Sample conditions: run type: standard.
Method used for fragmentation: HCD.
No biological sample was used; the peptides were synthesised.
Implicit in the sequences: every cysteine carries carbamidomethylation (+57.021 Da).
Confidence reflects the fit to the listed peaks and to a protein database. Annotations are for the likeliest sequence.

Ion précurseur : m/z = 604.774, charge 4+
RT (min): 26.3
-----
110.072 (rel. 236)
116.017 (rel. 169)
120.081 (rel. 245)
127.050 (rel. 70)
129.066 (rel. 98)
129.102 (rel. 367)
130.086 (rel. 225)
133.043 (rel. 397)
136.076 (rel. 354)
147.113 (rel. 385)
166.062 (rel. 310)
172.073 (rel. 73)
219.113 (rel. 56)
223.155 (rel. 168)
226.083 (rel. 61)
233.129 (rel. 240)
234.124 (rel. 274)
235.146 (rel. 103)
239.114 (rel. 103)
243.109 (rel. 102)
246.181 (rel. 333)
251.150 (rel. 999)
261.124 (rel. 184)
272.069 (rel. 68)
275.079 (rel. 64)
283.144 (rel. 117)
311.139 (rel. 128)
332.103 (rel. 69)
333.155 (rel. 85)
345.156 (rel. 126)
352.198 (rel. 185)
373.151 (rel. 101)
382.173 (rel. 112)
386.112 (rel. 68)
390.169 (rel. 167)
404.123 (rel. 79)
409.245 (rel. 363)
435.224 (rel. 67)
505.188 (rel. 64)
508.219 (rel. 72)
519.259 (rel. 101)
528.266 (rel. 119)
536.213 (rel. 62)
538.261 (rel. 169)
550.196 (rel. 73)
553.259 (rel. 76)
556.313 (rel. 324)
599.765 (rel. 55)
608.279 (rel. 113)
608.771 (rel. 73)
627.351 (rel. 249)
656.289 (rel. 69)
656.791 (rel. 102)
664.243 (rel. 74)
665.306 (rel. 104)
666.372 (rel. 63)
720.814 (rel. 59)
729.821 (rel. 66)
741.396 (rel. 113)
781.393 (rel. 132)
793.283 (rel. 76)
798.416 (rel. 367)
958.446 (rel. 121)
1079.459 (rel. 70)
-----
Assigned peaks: 147.113: y1 +K; 246.181: y2 +V; 409.245: y3 +Y; 556.313: y4 +F; 627.351: y5 +A; 741.396: y6 +N; 798.416: y7 +G; 958.446: y8 +C; 251.150: b2 +IH; 352.198: b3 +T; 538.261: b5 +GE; 528.266: b9(2+); 608.279: b10(2+) +C; 665.306: b11(2+) +N; 729.821: b12(2+) +E; 129.102: y1-18; 130.086: y1-17; 781.393: y7-17; 519.259: b9-18(2+); 599.765: b10-17(2+); 656.289: b11-18(2+); 656.791: b11-17(2+); 720.814: b12-18(2+); 223.155: a2; 172.073: int GN; 219.113: int AF; 233.129: int PY-28; 239.114: int HT; 243.109: int GNA; 261.124: int PY; 275.079: int CN; 283.144: int FY-28; 311.139: int FY; 332.103: int CGN; 333.155: int NAF; 386.112: int ECN-18; 390.169: int PYE; 404.123: int ECN; 550.196: int PYEC; 664.243: int PYECN; 793.283: int PYECNE; 110.072: immonium H; 120.081: immonium F; 133.043: immonium C(cam); 136.076: immonium Y
Best candidate: IHTGEKPYECNECGNAFYVK
Probability correct: 99%
Modifications: only the fixed ones; Molecular formula: C105H154N28O34S2; Bonds covered: 14 of 19; Precursor neutral mass: 2415.067 Da; Order not shown by the fragments: I1-H2, G4-E5, K6-E9